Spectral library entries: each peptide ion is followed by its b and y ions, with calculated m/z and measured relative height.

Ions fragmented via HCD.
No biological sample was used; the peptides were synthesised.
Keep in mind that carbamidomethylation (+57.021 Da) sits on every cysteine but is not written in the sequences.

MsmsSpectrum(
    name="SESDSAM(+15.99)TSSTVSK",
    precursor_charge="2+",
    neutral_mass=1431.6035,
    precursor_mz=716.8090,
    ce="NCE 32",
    MZ=[147.113,217.082,234.145,304.114,333.213,419.141,428.708,434.261,506.173,521.293,577.210,608.325,608.772,709.373,856.408,927.445,1014.477,1129.504,1216.536],
    intensity=[13,100,50,16,12,13,7,11,11,23,4,36,8,50,53,45,34,20,42],
    assignment=["y1","b2","y2","b3","y3","b4","y8^2","y4","b5","y5","b6","y6","y12^2","y7","y8","y9","y10","y11","y12"]
)

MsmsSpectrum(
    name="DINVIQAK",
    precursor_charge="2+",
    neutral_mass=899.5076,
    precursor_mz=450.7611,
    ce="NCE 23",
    MZ=[147.113,218.150,229.118,336.706,343.161,346.208,393.248,442.230,459.293,555.314,558.361,672.404,683.372,754.409],
    intensity=[4,5,34,6,21,9,3,12,39,1,19,100,2,1],
    assignment=["y1","y2","b2","y6^2","b3","y3","y7^2","b4","y4","b5","y5","y6","b6","b7"]
)

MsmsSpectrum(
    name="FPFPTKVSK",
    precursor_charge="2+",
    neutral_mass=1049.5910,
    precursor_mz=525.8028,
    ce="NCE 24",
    MZ=[147.113,234.145,245.128,330.208,333.213,392.197,403.742,452.269,562.356,659.409,718.392,806.477,817.461,903.530],
    intensity=[6,6,50,4,2,23,44,100,3,82,2,53,4,9],
    assignment=["y1","y2","b2","y6^2","y3","b3","y7^2","y8^2","y5","y6","b6","y7","b7","y8"]
)

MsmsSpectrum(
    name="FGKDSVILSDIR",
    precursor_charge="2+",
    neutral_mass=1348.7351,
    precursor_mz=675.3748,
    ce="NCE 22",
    MZ=[175.119,205.097,288.203,333.192,403.230,448.219,490.262,535.251,573.330,601.841,603.346,634.320,716.430,747.404,815.499,860.488,902.531,947.520,1017.557,1062.547,1175.631,1202.674],
    intensity=[5,1,100,14,4,20,18,9,31,19,25,29,44,20,14,13,19,4,33,57,2,2],
    assignment=["y1","b2","y2","b3","y3","b4","y4","b5","y10^2","y11^2","y5","b6","y6","b7","y7","b8","y8","b9","y9","b10","b11","y11"]
)

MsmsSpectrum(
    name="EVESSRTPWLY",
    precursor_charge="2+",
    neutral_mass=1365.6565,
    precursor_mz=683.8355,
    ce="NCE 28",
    MZ=[182.081,229.118,295.165,443.717,536.757,593.299,688.326,789.374,922.478,1009.510,1072.506,1138.553,1185.590],
    intensity=[100,33,42,8,13,26,13,18,11,30,67,46,16],
    assignment=["y1","b2","y2","b8^2","b9^2","b10^2","b6","b7","y7","y8","b9","y9","b10"]
)

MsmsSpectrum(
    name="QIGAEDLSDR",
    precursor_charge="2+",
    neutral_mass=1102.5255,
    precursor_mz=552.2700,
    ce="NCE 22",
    MZ=[175.119,242.150,290.146,299.171,367.669,370.208,377.178,403.188,431.699,488.241,490.262,499.251,605.289,614.278,727.362,734.332,805.369,862.390,929.421,975.474],
    intensity=[8,40,9,3,5,4,43,6,26,5,30,2,70,1,1,67,8,100,1,4],
    assignment=["y1","b2","y2","b3","y6^2","b4","y3","y7^2","y8^2","y9^2","y4","b5","y5","b6","b7","y6","y7","y8","b9","y9"]
)

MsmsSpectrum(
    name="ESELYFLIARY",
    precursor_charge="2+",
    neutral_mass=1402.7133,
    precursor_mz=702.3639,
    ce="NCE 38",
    MZ=[182.081,217.082,338.182,346.124,409.219,459.209,522.303,635.388,782.456,945.519,1058.603,1187.646,1274.678],
    intensity=[4,16,9,21,23,2,29,43,100,86,24,8,3],
    assignment=["y1","b2","y2","b3","y3","b4","y4","y5","y6","y7","y8","y9","y10"]
)

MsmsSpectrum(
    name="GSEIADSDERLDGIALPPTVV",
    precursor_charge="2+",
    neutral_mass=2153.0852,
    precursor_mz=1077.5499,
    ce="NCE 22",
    MZ=[387.187,415.255,512.308,625.392,696.429,765.358,821.900,866.535,870.426,918.952,969.476,1019.010,1173.538,1288.565,1458.671,1529.708,1642.792],
    intensity=[1,1,100,6,3,2,3,1,1,1,2,7,1,2,4,3,31],
    assignment=["b4","y4","y5","y6","y7","b15^2","b16^2","y9","b17^2","b18^2","b19^2","b20^2","b11","b12","b14","b15","b16"]
)

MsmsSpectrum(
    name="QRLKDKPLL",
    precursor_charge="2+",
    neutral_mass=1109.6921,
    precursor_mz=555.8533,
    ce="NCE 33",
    MZ=[342.239,385.238,433.764,470.334,490.306,641.373,769.468],
    intensity=[35,12,24,12,100,41,76],
    assignment=["y3","b6^2","b7^2","y4","b8^2","b5","b6"]
)

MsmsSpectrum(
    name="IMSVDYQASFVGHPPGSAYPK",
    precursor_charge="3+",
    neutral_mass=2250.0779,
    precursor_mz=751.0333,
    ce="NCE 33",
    MZ=[147.113,244.166,245.132,332.164,407.229,477.246,622.320,672.341,707.859,718.337,719.372,771.889,816.425,853.420,910.934,953.484,960.468,1003.984,1010.505,1069.504,1109.574,1256.642,1343.674,1414.711],
    intensity=[27,74,36,19,11,5,6,12,19,5,14,11,100,17,19,11,12,20,26,9,13,7,13,14],
    assignment=["y1","y2","b2","b3","y3","y9^2","y6","y13^2","y14^2","b13^2","y7","y15^2","y8","y16^2","y17^2","y9","y18^2","y19^2","y10","y20^2","y11","y12","y13","y14"]
)

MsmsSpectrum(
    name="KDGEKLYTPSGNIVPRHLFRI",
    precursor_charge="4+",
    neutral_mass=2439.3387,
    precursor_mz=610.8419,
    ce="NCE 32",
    MZ=[132.102,244.129,279.648,288.203,301.151,336.190,417.721,430.193,435.271,468.245,469.788,502.628,516.772,519.322,536.311,548.355,558.288,560.288,575.864,588.798,632.885,645.820,661.396,671.058,671.372,685.414,702.362,704.912,718.388,733.080,753.439,771.422,803.962,834.436,885.494,935.483,942.036],
    intensity=[3,3,1,1,1,2,3,5,1,4,3,35,1,5,5,1,6,1,3,1,4,1,18,1,5,2,1,31,1,1,100,6,15,3,10,5,3],
    assignment=["y1","b2","b5^2","y2","b3","b6^2","b7^2","b4","y3","b8^2","y7^2","y13^3","b9^2","y8^2","y14^3","y4","b5","b10^2","y9^2","b11^2","y10^2","b12^2","y11^2","y17^3","b6","y5","b13^2","y12^2","b19^3","y19^3","y13^2","y20^3","y14^2","b7","y15^2","b8","y16^2"]
)